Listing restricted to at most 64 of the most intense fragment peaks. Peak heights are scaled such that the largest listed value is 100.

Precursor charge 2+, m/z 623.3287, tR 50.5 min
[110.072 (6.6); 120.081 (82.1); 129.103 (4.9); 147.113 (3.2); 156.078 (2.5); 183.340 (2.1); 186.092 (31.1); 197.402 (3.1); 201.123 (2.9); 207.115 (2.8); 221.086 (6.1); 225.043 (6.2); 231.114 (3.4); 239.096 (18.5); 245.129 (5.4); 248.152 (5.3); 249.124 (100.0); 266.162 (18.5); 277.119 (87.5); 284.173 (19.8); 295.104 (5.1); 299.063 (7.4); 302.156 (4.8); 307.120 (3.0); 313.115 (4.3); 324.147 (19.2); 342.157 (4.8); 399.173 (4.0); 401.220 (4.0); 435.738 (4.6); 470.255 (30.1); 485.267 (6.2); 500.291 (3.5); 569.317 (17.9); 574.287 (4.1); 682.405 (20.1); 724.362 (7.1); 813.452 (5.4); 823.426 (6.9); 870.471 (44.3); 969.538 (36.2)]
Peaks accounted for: imm(H) 110.072, imm(F) 120.081, y1-H2O+ 129.103, y1+ 147.113, a2+ 249.124, y2-H2O+ 266.162, b2+ 277.119, y2+ 284.173, int. GML 302.156, int. WH 324.147, int. VGML 401.220, y7++ 435.738, y3+ 470.255, y8++ 485.267, y4+ 569.317, y5+ 682.405, y6+ 813.452, y7+ 870.471, y8+ 969.538
Possible sequences:
- FEVGMLVWHK, confident
PTMs: none; Formula: C60H88N14O13S; Monoisotopic mass: 1244.6376 Da; Bond coverage: 8 of 9; Precursor neutral mass: 1244.643 Da; Order not shown by the fragments: F1-E2

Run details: The material is from Homo sapiens. Fragmentation was carried out by HCD.